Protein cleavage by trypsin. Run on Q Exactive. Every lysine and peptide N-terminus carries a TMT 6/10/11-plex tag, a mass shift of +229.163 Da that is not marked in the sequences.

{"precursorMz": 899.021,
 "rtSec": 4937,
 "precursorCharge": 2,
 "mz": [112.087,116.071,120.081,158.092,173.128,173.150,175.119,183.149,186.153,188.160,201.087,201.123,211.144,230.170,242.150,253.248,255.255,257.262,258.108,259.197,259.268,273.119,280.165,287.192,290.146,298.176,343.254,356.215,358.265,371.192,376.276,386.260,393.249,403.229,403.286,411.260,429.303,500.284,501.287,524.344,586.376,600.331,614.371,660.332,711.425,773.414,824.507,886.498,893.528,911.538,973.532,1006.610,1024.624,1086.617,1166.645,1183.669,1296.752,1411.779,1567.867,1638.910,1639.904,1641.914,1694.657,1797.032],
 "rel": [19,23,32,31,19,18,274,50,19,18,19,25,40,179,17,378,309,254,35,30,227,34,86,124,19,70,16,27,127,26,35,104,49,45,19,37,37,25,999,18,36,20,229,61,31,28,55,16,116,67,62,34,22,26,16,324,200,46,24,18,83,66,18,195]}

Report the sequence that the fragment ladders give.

Neutral precursor mass: 1796.027 Da, from m/z 899.021 at charge 2+.

Stepping through the y ions from the C-terminus, beginning from water plus a proton (19.018):
y1 175.119: +156.101 = R
y2 290.146: +115.027 = D
y3 403.229: +113.083 = L/I
y(n) 660.332: +257.103 = possibly A + W, or E + Q
y(n) 773.414: +113.082 = L/I
y(n) 886.498: +113.084 = L/I
y(n) 973.532: +87.034 = S
y(n) 1086.617: +113.085 = L/I
y(n) 1183.669: +97.052 = P
y(n) 1296.752: +113.083 = L/I
y(n) 1411.779: +115.027 = D
From the final y ion to the whole peptide (MH+): 385.26 = possibly R, or G + V, after taking off the terminal +229.16

For the b series, read from the N-terminus and start from a proton (1.007):
b1 287.192: +286.185 = G with the terminal +229.16
b2 386.260: +99.068 = V
b3 501.287: +115.027 = D
b4 614.371: +113.084 = L/I
b5 711.425: +97.054 = P
b6 824.507: +113.082 = L/I
b7 911.538: +87.031 = S
b8 1024.624: +113.086 = L/I

Combined: GVDLPLSLL<gap 257.103>LDR. These steps give only the mass of each gap. Each L may be isoleucine.

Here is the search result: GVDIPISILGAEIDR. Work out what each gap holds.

- GAE: calculated 257.101, observed 257.103
The whole peptide comes to 1796.025 Da, against 1796.027 measured.

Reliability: 99%
Matched peaks: 175.119 y1+ | 290.146 y2+ | 403.229 y3+ | 660.332 y6+ | 773.414 y7+ | 886.498 y8+ | 973.532 y9+ | 1086.617 y10+ | 1183.669 y11+ | 1296.752 y12+ | 1411.779 y13+ | 287.192 b1+ | 386.260 b2+ | 501.287 b3+ | 614.371 b4+ | 711.425 b5+ | 824.507 b6+ | 911.538 b7+ | 1024.624 b8+ | 158.092 y1-NH3+ | 273.119 y2-NH3+ | 1166.645 y11-NH3+ | 893.528 b7-H2O+ | 1006.610 b8-H2O+ | 259.197 a1+ | 358.265 a2+ | 586.376 a4+ | 1797.032 prec+ | 173.128 internal IS-CO | 183.149 internal IP-CO | 201.087 internal AE | 201.123 internal IS | 211.144 internal IP | 242.150 internal LGA | 258.108 internal GAE | 280.165 internal PIS-H2O | 298.176 internal PIS | 371.192 internal LGAE | 411.260 internal IPIS | 524.344 internal PISIL | 112.087 Imm-R-NH3 | 230.170 whole tag